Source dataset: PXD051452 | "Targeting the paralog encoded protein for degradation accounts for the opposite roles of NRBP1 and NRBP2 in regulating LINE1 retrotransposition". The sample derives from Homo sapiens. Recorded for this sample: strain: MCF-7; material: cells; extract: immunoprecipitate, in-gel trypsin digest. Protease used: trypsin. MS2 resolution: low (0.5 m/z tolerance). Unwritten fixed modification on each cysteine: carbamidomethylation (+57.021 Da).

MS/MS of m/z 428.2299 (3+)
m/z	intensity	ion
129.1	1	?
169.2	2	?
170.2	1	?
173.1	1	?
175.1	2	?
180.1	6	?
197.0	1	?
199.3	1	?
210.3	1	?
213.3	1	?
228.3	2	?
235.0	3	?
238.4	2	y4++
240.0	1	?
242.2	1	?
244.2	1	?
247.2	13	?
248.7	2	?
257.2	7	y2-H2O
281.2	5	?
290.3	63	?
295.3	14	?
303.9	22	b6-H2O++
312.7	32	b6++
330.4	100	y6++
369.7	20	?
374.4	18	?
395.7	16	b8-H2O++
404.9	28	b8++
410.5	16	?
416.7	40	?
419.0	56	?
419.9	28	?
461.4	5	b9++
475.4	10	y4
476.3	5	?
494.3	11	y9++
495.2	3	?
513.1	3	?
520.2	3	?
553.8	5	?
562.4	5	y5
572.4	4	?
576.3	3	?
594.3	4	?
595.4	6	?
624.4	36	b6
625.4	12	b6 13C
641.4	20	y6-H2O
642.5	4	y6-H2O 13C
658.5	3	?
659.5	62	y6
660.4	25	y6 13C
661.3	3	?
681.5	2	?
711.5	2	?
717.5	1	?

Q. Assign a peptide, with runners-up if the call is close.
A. SAHSLQPSISQK, 99%

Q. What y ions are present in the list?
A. y4, y5, y6 and y9.

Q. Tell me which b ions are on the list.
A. b6, b8 and b9.

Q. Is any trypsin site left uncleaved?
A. None.